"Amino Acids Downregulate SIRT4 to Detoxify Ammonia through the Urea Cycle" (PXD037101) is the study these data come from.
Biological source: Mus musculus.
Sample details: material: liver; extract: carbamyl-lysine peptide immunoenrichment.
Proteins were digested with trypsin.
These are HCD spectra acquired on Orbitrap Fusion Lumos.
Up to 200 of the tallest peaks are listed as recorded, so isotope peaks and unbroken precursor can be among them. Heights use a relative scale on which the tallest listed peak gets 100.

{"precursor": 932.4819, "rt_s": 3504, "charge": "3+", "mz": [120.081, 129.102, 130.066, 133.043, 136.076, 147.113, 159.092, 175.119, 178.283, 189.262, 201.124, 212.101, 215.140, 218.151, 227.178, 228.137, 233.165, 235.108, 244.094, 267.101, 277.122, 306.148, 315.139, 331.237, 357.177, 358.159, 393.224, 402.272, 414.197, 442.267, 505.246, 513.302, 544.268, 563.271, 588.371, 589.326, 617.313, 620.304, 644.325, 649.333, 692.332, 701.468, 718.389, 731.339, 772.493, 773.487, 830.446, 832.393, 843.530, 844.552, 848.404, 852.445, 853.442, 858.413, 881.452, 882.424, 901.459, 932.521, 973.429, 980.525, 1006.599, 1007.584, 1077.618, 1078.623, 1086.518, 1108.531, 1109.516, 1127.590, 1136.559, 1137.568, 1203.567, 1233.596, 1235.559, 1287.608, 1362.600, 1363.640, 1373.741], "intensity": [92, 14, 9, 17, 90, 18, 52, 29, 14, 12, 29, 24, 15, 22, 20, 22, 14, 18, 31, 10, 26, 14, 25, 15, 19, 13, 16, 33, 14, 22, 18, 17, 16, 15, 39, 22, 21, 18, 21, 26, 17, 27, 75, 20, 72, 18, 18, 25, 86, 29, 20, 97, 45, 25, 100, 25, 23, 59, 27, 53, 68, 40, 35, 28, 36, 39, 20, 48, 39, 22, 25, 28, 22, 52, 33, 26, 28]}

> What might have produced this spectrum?
AGWSLEDVDLFEINEAYAALSVAIAK
Conf.: 90%

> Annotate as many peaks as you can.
{"147.113": "y1", "218.151": "y2", "331.237": "y3", "402.272": "y4", "588.371": "y6", "701.468": "y7", "772.493": "y8", "843.530": "y9", "1006.599": "y10", "1077.618": "y11", "315.139": "b3", "858.413": "b8", "973.429": "b9", "1086.518": "b10", "1233.596": "b11", "1362.600": "b12", "129.102": "y1-H2O", "201.124": "y2-NH3", "306.148": "AYA internal", "357.177": "EIN internal", "358.159": "LED internal", "120.081": "imm. F", "136.076": "imm. Y", "159.092": "imm. W", "1078.623": "y11 13C"}

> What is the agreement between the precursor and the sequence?
Using the theoretical m/z of 932.4761, one obtains an error of +6.2 ppm.

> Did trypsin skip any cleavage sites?
The peptide contains none.